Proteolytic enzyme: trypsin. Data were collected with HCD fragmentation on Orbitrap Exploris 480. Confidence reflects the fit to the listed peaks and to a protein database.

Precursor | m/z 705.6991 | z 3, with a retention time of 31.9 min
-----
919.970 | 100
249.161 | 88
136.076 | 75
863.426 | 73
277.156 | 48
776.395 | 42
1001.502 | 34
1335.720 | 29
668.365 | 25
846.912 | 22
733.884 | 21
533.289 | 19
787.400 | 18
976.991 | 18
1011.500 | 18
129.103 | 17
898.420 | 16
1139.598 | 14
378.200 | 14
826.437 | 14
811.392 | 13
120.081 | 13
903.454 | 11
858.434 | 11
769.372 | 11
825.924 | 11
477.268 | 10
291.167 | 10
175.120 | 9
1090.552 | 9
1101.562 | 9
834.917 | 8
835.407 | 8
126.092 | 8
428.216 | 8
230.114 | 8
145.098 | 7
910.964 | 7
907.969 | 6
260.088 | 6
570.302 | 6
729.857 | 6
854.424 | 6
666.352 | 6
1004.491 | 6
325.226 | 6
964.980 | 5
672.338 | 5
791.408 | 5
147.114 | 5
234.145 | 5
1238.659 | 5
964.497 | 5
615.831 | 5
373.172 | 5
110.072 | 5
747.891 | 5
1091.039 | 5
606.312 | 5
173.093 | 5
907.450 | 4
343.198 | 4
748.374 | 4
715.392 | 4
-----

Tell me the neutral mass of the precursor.
2114.075 Da, the result of (m/z minus 1.00728) times 3.

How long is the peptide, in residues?
Length: 19 residues.

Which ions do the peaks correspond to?
y1+: 147.114
y2+: 234.145
y3+: 291.167
y4+: 378.200
y5+: 477.268
y6+: 606.312
y7+: 769.372
y8+: 898.420
y9+: 1011.500
y10+: 1139.598
y10++: 570.302
y11+: 1238.659
y12+: 1335.720
y12++: 668.365
y13++: 733.884
y15++: 834.917
y16++: 863.426
y17++: 919.970
y18++: 1001.502
b2+: 277.156
y1-H2O+: 129.103
y16-H2O++: 854.424
y17-H2O++: 910.964
b14-NH3++: 811.392
a2+: 249.161
GSD internal: 260.088
PVK internal: 325.226
LGSD internal: 373.172
Y immonium: 136.076

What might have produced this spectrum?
{"IYLGSDMPVKIEYEVSGSK": "99%"}

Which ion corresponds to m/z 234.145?
The ion y2+ gives the peak at m/z 234.145; it corresponds to the last 2 residues (SK), charge 1+.